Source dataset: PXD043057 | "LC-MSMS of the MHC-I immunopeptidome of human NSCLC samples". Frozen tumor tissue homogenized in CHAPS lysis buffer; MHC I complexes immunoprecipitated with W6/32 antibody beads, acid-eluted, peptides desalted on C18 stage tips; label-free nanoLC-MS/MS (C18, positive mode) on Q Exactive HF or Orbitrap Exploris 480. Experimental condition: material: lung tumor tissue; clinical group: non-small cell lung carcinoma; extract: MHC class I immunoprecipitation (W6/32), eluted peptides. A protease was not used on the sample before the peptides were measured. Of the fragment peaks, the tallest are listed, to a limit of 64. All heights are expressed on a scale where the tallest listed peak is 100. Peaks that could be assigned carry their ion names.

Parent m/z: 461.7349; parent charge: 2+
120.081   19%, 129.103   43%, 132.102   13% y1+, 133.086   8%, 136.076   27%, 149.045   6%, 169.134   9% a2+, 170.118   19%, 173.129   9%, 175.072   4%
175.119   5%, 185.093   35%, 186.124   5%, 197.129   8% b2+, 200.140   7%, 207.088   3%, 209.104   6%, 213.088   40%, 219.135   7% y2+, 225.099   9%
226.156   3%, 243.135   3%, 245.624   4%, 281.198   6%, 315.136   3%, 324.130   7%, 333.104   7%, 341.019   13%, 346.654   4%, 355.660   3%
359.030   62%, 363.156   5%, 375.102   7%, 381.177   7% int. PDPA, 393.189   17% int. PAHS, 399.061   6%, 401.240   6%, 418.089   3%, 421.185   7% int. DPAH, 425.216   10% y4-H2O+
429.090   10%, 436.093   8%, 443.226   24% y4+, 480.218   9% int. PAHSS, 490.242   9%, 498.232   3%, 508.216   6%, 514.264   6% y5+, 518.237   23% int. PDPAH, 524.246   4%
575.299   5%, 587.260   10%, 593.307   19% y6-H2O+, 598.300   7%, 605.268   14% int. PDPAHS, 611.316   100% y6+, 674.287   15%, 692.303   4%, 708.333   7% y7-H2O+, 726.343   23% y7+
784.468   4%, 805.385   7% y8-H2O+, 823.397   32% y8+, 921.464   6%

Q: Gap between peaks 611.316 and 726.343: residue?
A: A residue mass of 115.027, that of aspartate (D), matches the observed gap of 115.027.

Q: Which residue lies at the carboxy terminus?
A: Leucine or isoleucine, written L/I.

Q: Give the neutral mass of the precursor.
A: 921.455 Da; that is (m/z − 1.00728) times 2.

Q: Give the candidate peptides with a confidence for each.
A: VPDPAHSSL
P(correct): 99%